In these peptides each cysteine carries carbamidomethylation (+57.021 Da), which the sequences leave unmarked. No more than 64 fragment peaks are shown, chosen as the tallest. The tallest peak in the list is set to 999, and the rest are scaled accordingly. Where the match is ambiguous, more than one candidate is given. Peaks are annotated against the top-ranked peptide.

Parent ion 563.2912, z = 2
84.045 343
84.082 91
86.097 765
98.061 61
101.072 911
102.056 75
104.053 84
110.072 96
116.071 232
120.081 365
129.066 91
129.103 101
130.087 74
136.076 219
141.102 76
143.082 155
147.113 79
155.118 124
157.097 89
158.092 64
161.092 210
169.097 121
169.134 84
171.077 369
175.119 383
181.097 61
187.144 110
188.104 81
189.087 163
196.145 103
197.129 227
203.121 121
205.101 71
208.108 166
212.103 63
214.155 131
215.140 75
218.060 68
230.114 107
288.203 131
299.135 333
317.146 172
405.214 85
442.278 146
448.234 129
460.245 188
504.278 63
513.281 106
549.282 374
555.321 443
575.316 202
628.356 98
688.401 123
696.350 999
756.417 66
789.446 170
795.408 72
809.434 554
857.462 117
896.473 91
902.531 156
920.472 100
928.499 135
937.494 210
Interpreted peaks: {"175.119": "y1 +R", "288.203": "y2 +L", "448.234": "y3 +C", "549.282": "y4 +T", "696.350": "y5 +F", "809.434": "y6 +I", "937.494": "y7 +Q", "189.087": "b2 +ST", "317.146": "b3 +Q", "158.092": "y1-17", "920.472": "y7-17", "460.245": "y7-18^2", "171.077": "b2-18", "299.135": "b3-18", "161.092": "a2", "212.103": "internal TQ-18", "230.114": "internal TQ", "84.045": "imm(Q-17)", "86.097": "imm(L/I)", "101.072": "imm(Q)", "120.081": "imm(F)"}
Call: STQIFTCLR (firm, 99%)
Elemental formula: C48H80N14O15S; Calculated mass: 1124.5648 Da; Order not shown by the fragments: S1-T2

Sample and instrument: Proteins were cut into peptides with trypsin. Precursors were fragmented using HCD.